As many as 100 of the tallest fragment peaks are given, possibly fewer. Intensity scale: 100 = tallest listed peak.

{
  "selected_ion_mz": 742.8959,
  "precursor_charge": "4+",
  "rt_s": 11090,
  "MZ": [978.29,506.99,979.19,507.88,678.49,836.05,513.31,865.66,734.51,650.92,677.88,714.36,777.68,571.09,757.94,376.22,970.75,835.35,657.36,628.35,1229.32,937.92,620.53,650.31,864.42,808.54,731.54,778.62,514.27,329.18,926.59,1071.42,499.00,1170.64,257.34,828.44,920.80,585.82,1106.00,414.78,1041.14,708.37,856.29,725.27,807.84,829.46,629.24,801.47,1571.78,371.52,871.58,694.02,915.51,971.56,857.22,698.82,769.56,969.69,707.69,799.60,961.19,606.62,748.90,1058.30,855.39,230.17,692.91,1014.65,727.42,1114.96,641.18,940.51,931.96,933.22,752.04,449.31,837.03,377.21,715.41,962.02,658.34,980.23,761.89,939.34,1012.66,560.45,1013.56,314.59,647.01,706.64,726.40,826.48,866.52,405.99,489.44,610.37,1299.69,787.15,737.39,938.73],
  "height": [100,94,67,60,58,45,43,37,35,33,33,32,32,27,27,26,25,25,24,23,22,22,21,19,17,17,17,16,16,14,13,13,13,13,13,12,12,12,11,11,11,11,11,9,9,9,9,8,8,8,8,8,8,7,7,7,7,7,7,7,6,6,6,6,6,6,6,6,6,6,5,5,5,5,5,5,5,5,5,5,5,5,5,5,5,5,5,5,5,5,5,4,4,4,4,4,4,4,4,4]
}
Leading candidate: (tmt)-LREPLSSQDVQMVTENWLVLEPR
Confidence: outside chance, 35%
Lower-ranked matches: (tmt)-PPSNSHYLIMLHFVMHGQHHK(tmt) - outside chance, 5%; something unlisted - uncertain, 60%
Fragment matches under the best match: {"506.99": "b7++", "571.09": "b8++", "610.37": "b3-H2O+", "628.35": "b3+", "629.24": "b3+ M+1", "677.88": "b10++", "678.49": "y11++", "708.37": "b4-NH3+ or y6-H2O+", "725.27": "b4+", "807.84": "y13++ or b12++", "1012.66": "b7+"}

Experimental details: Taxon: Rattus norvegicus. Sample conditions: strain: Han Wistar (RjHan:WI); time: 12 weeks on diet; diet: CDAA and CSAA animals mixed in one TMT plex. Proteolytic enzyme: trypsin. Tandem mass spectra were obtained on Orbitrap Fusion Lumos by means of CID fragmentation. Fragment masses are of low resolution, good to about 0.5 m/z.